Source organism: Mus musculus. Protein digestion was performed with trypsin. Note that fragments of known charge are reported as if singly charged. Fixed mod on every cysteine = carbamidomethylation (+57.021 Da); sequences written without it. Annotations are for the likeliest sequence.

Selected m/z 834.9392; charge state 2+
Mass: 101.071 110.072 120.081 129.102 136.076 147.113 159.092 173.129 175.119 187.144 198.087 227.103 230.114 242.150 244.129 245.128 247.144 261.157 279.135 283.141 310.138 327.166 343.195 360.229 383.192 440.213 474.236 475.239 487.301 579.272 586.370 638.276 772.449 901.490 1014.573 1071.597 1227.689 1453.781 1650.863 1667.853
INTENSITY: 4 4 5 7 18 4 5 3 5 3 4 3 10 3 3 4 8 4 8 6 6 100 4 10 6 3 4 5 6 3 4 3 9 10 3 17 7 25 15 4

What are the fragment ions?
- a1+, 101.071
- immonium W, 159.092
- y1+, 175.119
- b2-H2O+, 198.087
- y4+, 487.301
- y5+, 586.370
- y6+, 772.449
- y7+, 901.490
- y8+, 1014.573
- y9+, 1071.597
- y10+, 1227.689
- y12+, 1453.781

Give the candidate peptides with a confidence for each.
{"QSPERGLEWVAQIR": "very likely"}

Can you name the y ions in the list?
y1, y4, y5, y6, y7, y8, y9, y10 and y12.

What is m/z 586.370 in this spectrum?
It is y5+ at m/z 586.370: the last 5 residues (VAQIR), charge 1+.